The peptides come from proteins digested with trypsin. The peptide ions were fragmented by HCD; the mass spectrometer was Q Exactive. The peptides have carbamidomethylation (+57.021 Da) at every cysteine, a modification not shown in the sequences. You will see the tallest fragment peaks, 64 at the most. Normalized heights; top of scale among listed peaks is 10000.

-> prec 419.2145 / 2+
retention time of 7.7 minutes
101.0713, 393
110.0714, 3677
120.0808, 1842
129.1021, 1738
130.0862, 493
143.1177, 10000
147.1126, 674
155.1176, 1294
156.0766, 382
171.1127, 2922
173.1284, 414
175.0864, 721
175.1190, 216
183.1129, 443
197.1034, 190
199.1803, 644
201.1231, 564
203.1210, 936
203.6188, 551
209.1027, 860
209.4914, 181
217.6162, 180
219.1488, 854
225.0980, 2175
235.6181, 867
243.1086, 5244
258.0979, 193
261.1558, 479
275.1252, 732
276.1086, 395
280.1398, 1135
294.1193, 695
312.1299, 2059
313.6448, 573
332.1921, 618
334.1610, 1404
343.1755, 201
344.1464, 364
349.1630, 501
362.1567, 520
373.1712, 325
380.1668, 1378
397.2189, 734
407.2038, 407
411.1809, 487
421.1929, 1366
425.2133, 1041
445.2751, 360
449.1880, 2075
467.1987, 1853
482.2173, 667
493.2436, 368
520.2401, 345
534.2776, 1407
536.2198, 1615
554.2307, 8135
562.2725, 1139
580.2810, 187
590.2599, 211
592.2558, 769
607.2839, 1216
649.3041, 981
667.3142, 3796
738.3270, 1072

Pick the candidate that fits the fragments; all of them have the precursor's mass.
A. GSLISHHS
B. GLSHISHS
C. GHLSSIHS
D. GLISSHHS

Option: D; peptide: GLISSHHS. Ion matches (b and y): 4 for A, 5 for B, 1 for C and 7 for D.

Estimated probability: 0.99
Peak annotations: 110.0714 (Imm-H), 143.1177 (a2), 171.1127 (b2), 173.1284 (IS-CO internal), 183.1129 (IS-H2O internal), 201.1231 (IS internal), 225.0980 (y2-H2O), 243.1086 (y2), 275.1252 (HH internal), 294.1193 (SSH-H2O internal), 312.1299 (SSH internal), 334.1610 (y6²⁺), 362.1567 (y3-H2O), 380.1668 (y3), 425.2133 (ISSH internal), 449.1880 (y4-H2O), 467.1987 (y4), 536.2198 (y5-H2O), 554.2307 (y5), 649.3041 (y6-H2O), 667.3142 (y6)